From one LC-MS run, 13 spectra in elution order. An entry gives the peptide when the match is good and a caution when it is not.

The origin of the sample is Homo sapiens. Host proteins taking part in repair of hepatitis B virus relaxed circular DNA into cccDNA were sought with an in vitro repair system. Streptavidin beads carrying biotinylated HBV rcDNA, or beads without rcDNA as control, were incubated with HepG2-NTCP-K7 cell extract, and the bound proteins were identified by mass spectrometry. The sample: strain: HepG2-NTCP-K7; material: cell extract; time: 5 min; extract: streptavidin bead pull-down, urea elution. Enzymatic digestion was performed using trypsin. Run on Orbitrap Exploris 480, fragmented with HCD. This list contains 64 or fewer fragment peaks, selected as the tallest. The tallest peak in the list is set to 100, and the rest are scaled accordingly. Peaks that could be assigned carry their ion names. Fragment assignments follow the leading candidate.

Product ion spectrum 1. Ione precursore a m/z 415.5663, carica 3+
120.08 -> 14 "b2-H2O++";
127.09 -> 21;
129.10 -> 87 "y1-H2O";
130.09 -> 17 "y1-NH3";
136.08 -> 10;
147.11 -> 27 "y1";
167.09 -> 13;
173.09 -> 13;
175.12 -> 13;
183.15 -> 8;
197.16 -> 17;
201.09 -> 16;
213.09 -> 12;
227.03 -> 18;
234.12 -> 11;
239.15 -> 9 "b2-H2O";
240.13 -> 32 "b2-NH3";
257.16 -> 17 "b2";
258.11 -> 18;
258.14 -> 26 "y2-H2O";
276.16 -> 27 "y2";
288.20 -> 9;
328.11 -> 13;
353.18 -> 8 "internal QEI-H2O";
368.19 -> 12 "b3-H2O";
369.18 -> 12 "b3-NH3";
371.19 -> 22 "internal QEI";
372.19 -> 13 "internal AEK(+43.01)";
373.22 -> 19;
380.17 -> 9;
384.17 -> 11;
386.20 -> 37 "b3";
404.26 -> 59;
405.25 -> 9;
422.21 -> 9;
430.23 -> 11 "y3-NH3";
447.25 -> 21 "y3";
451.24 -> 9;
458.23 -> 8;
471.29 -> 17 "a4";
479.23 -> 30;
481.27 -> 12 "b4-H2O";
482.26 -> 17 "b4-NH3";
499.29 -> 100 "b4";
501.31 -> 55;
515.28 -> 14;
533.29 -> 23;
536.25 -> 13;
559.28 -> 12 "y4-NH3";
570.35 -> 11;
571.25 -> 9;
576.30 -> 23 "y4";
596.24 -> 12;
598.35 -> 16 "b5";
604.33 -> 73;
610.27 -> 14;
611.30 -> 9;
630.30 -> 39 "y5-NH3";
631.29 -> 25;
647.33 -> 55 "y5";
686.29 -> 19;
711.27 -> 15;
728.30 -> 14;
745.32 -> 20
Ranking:
- KQEIVAEK(+43.01)EK | 90%
Modified residues: carbamylation on K8
Formula: C53H93N15O19
Precursor error: -0.1 ppm
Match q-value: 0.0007
Precursor neutral mass: 1243.677 Da

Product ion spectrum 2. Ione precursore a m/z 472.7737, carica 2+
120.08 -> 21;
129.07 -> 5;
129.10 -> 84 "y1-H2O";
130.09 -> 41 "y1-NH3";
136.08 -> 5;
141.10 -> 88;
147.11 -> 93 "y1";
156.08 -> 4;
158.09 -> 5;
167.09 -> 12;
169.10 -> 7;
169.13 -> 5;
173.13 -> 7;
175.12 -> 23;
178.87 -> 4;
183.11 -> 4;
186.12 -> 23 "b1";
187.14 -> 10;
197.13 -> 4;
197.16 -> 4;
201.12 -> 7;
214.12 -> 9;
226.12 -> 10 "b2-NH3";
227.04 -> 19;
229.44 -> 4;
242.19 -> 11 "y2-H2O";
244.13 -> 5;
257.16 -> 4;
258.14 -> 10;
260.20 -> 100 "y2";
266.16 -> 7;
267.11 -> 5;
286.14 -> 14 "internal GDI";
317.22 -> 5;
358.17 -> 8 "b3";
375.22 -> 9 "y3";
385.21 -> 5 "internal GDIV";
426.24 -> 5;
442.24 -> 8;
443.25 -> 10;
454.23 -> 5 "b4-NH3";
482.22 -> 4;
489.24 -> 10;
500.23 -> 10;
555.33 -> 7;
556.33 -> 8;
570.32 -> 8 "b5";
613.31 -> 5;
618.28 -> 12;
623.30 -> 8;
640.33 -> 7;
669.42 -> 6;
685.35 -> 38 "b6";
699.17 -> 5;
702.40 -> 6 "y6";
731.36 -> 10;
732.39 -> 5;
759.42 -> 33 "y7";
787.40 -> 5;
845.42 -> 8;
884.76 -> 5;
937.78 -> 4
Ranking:
- (+57.02)-KGDIVDIK | 55%
- K(+57.02)GDIVDIK | 15%
Precursor neutral mass: 943.533 Da

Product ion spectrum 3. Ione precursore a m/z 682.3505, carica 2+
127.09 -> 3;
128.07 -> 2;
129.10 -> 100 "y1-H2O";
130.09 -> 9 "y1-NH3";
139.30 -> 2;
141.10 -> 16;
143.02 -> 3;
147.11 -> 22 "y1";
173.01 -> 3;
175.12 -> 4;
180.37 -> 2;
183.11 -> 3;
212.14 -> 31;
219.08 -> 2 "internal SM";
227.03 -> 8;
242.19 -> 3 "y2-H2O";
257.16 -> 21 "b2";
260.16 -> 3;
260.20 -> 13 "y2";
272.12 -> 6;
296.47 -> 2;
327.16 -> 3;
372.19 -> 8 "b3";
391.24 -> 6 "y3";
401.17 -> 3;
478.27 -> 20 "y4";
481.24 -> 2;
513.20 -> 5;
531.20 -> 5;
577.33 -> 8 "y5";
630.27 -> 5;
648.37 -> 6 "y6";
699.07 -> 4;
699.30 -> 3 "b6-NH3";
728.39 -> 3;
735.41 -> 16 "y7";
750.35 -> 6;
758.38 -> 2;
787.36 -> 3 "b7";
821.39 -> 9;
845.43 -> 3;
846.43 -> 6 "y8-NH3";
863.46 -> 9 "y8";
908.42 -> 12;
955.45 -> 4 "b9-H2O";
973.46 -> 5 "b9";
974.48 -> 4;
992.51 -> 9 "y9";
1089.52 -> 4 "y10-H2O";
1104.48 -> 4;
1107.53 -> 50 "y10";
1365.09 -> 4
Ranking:
- (+57.02)-AKDEQSAVSMLK | 60%
- AK(+57.02)DEQSAVSMLK | 10%
Precursor neutral mass: 1362.686 Da

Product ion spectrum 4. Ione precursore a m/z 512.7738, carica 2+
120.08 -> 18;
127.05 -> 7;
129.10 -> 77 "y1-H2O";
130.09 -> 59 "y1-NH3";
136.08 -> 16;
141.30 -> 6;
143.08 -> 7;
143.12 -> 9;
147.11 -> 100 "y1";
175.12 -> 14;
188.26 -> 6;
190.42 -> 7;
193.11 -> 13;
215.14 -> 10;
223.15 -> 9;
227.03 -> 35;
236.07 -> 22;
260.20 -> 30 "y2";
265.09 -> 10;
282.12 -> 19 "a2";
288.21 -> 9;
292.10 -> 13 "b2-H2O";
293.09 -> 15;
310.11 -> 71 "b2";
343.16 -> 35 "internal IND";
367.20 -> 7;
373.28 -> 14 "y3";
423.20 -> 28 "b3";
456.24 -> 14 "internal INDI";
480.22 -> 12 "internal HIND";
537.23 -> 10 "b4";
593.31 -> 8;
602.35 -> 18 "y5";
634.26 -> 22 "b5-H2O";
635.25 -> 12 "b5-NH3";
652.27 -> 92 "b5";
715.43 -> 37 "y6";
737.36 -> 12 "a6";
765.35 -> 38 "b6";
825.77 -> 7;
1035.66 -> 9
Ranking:
- (+57.02)-DHINDIIK | 50%
- DH(+57.02)INDIIK | 20%
Precursor neutral mass: 1023.533 Da

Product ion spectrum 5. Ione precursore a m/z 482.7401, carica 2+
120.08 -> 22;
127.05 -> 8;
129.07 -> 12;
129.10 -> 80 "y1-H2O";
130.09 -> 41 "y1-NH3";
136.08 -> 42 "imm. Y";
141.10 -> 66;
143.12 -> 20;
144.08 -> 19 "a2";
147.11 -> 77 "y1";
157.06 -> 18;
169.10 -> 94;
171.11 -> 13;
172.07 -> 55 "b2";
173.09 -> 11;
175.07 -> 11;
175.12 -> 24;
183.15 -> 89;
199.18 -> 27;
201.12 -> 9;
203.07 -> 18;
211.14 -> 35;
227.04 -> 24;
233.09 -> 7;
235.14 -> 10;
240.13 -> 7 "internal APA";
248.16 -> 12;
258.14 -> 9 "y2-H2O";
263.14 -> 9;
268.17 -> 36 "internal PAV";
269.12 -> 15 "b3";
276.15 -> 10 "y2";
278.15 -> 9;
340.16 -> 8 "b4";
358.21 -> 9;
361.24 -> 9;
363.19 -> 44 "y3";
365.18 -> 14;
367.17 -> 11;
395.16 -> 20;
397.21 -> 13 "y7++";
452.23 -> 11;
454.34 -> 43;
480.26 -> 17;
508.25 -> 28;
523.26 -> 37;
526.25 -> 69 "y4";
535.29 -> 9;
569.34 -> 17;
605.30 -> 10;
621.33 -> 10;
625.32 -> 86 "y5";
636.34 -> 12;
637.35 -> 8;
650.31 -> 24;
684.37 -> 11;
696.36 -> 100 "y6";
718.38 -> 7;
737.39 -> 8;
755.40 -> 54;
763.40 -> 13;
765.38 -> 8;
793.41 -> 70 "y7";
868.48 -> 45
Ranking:
- (+43.01)-GAPAVYSEK | 90%
Modified residues: carbamylation on the N-terminus
Formula: C42H65N11O15
Precursor error: -0.5 ppm
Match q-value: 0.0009
Precursor neutral mass: 963.466 Da

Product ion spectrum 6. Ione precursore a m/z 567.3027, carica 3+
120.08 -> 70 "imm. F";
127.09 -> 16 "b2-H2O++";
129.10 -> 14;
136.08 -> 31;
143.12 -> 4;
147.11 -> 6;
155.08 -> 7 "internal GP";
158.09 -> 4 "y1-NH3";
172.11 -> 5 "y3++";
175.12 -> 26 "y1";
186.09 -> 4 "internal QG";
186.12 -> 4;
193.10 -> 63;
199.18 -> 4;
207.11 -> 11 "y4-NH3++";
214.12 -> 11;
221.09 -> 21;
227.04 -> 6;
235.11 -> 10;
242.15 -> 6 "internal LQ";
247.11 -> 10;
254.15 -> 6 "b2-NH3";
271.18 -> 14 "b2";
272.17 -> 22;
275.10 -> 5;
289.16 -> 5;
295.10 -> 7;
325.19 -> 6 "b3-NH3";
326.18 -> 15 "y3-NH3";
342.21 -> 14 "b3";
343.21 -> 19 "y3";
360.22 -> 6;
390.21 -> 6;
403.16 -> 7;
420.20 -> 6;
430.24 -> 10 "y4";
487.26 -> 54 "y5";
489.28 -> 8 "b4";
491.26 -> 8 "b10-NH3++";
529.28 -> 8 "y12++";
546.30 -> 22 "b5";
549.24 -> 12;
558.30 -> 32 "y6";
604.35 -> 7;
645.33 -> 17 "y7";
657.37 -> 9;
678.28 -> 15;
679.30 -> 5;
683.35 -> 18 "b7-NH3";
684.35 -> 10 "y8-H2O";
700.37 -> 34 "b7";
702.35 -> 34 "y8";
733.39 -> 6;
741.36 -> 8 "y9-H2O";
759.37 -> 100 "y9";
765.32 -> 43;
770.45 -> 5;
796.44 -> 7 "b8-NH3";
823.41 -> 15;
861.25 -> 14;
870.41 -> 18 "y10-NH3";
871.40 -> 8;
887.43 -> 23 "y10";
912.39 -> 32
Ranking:
- (+43.01)-VKAFGPGLQGGSAGSPAR | 85%
- VK(+43.01)AFGPGLQGGSAGSPAR | 5%
Modified residues: carbamylation on the N-terminus
Formula: C73H118N24O23
Precursor error: +3.6 ppm
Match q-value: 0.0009
Precursor neutral mass: 1698.886 Da

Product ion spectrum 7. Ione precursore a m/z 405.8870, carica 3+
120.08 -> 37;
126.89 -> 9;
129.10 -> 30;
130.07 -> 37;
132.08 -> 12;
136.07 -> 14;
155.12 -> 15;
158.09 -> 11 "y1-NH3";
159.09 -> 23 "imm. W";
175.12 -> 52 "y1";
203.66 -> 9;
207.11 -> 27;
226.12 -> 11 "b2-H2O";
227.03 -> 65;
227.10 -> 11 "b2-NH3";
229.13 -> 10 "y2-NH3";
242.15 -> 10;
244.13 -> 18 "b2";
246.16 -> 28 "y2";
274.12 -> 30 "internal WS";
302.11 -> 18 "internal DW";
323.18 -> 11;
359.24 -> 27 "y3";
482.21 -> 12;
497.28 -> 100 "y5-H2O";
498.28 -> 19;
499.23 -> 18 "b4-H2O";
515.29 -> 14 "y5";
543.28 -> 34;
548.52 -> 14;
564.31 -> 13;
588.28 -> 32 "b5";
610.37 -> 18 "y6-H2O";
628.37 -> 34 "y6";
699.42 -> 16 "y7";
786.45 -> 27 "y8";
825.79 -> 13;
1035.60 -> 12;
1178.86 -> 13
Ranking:
- KDWSALS(-18.01)SLAR | 45%
- KDWSALSS(-18.01)LAR | 45%
Precursor neutral mass: 1214.639 Da

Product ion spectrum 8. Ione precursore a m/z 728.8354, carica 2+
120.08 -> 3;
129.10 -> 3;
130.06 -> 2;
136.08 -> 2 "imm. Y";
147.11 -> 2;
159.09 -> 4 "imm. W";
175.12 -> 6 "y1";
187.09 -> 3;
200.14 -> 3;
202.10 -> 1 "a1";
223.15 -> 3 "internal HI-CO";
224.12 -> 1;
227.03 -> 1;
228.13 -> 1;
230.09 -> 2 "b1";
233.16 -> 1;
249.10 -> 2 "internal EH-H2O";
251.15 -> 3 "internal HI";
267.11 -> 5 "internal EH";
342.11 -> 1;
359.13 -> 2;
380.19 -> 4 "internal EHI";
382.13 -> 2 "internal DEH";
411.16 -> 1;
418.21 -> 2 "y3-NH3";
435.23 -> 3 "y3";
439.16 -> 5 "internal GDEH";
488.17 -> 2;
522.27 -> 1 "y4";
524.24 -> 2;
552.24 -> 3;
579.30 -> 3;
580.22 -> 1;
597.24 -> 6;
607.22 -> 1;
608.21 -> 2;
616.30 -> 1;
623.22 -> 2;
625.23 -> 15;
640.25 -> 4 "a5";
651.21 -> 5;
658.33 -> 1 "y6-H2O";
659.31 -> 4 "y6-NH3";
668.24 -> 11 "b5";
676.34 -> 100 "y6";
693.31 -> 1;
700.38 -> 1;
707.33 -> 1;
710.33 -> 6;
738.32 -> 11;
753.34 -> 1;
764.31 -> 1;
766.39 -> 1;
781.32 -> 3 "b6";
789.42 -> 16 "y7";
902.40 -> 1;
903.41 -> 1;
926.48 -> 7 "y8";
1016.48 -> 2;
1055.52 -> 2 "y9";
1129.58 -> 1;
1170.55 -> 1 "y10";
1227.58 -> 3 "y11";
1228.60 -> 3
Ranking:
- (+43.01)-WGDEHIPGSPYR | 90%
Modified residues: carbamylation on the N-terminus
Formula: C65H89N19O20
Precursor error: +2.1 ppm
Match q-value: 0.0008
Precursor neutral mass: 1455.656 Da

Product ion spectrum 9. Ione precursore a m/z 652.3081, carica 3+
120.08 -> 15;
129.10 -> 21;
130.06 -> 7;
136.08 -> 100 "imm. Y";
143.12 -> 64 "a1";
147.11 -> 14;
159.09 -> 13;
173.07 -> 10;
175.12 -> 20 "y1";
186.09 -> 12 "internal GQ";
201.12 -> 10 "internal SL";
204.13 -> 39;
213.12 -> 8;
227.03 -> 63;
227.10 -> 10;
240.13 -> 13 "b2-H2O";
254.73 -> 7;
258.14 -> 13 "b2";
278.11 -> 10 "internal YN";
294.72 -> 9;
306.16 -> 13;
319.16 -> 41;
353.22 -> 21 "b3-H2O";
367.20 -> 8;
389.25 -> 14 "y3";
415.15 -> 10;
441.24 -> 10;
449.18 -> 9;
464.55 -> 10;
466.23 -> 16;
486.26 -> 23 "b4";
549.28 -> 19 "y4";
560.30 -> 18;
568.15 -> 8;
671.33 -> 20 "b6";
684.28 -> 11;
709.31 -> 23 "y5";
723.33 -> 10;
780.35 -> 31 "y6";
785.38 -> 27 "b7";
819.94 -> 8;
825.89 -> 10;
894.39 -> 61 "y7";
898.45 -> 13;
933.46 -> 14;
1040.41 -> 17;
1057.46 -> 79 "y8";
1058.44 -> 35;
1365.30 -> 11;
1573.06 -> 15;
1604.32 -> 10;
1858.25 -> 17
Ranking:
- (+57.02)-LSLDGQNIYNAC(+57.02)C(+57.02)TLR | 70%
Precursor neutral mass: 1953.902 Da

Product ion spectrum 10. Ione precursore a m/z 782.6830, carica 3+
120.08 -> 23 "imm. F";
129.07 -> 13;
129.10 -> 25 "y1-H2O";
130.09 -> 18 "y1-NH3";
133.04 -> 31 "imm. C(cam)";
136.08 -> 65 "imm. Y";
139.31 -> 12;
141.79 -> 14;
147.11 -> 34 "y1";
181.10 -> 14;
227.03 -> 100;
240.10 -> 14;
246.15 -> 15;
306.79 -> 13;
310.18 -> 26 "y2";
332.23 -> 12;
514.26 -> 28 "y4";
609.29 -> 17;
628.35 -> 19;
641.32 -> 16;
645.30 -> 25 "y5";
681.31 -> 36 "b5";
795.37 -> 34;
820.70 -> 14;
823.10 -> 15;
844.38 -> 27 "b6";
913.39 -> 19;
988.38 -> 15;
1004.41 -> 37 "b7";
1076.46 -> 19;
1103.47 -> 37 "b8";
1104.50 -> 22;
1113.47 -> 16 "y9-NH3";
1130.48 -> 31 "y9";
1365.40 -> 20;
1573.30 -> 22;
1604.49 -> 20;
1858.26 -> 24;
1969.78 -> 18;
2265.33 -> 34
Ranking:
- (+57.02)-SWHNVYC(+57.02)VINNQEMGFYK | 45%
- SWH(+57.02)NVYC(+57.02)VINNQEMGFYK | 20%
Precursor neutral mass: 2345.027 Da

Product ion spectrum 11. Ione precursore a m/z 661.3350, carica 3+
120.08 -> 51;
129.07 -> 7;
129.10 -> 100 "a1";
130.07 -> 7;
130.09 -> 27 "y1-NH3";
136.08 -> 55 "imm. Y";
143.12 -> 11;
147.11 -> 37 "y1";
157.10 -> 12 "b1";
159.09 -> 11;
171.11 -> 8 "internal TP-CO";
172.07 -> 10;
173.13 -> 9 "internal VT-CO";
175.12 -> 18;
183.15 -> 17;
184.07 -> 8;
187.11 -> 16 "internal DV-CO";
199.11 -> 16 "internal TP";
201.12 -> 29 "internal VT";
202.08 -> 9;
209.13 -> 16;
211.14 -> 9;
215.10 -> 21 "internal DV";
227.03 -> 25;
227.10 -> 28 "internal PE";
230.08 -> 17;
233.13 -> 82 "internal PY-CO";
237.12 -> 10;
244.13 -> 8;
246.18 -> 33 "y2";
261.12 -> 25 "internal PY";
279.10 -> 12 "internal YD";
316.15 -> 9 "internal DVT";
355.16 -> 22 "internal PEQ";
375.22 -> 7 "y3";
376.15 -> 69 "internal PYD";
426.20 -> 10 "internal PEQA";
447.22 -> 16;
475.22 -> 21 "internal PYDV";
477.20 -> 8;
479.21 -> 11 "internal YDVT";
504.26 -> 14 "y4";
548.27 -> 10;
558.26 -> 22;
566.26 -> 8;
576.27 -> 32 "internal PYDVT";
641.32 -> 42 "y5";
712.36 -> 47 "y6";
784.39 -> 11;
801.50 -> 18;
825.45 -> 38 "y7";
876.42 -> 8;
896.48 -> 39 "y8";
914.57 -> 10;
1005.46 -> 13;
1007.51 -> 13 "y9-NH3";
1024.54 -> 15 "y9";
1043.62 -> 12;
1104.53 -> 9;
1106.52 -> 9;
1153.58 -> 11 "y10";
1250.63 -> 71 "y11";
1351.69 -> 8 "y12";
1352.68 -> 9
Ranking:
- (+43.01)-LPYDVTPEQALAHEEVK | 85%
Modified residues: carbamylation on the N-terminus
Formula: C88H136N22O30
Precursor error: +2.0 ppm
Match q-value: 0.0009
Precursor neutral mass: 1980.983 Da

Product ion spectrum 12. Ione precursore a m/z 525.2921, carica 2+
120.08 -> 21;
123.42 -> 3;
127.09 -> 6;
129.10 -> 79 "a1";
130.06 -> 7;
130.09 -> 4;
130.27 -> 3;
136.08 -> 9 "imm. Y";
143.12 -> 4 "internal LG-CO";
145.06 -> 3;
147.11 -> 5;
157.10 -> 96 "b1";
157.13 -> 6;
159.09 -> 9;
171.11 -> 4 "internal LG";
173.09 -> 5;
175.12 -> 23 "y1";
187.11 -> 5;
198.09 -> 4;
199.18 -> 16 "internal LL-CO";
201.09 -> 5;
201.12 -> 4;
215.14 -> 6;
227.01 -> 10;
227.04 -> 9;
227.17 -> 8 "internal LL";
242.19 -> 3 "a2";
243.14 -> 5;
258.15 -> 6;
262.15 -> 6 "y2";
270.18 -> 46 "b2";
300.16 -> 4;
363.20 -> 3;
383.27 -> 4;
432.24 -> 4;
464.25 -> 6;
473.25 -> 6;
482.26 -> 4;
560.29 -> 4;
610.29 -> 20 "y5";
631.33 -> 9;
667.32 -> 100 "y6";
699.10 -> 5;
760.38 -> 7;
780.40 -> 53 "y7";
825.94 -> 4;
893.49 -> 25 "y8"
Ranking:
- (+43.01)-ILLGGYQSR | 85%
Modified residues: carbamylation on the N-terminus
Formula: C46H76N14O14
Precursor error: +3.0 ppm
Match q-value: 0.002
Precursor neutral mass: 1048.570 Da

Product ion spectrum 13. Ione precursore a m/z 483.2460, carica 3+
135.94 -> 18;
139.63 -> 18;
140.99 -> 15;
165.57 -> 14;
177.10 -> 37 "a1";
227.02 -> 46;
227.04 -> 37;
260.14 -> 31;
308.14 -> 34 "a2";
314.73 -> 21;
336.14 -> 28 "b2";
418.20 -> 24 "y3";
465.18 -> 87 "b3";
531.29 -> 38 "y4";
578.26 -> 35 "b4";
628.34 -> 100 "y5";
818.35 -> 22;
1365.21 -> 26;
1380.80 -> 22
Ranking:
- (+57.02)-FMELLEPLNER | 75%
Precursor neutral mass: 1446.716 Da